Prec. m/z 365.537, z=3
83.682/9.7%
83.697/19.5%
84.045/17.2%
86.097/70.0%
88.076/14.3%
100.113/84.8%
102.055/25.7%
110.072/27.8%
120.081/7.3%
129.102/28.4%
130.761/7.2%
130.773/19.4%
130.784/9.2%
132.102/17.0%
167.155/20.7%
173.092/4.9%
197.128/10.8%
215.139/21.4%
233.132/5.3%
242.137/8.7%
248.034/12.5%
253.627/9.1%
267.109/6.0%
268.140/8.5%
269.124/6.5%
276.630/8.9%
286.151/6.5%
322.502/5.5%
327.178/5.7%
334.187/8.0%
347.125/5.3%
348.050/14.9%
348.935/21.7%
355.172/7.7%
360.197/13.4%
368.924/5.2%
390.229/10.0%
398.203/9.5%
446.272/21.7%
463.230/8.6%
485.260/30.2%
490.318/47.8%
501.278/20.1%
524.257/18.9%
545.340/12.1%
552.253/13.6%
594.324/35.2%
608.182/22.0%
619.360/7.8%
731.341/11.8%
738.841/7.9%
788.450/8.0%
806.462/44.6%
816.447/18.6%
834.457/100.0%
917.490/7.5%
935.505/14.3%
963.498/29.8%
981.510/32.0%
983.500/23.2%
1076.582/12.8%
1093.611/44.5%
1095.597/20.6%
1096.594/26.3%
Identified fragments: 132.102 y1, 398.203 y3, 594.324 y5, 286.151 b2, 501.278 b4, 834.457 b7, 963.498 b8, 268.140 b2-H2O, 269.124 b2-NH3, 355.172 b3-H2O, 242.137 b4-H2O++, 816.447 b7-H2O, 102.055 a1, 806.462 a7, 935.505 a8, 334.187 int. PVH, 463.230 int. PVHE, 84.045 imm E-H2O, 86.097 imm L/I, 110.072 imm H
Likeliest peptide: ERSKPVHEL
Chance of being right: 99%
Runners-up: none
PTMs: none
Elemental formula: C47H79N15O15
Calculated mass: 1093.5880 Da
Intensity explained: 39%
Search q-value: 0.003
Protein: Matrix Gla protein (MGP, P08493)
Residues: 60-68
Measured neutral mass: 1093.589 Da

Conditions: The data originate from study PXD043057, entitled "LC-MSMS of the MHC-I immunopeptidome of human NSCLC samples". This sample is of Homo sapiens origin. Sample preparation did not include digestion with a protease. The instrument was orbitrap.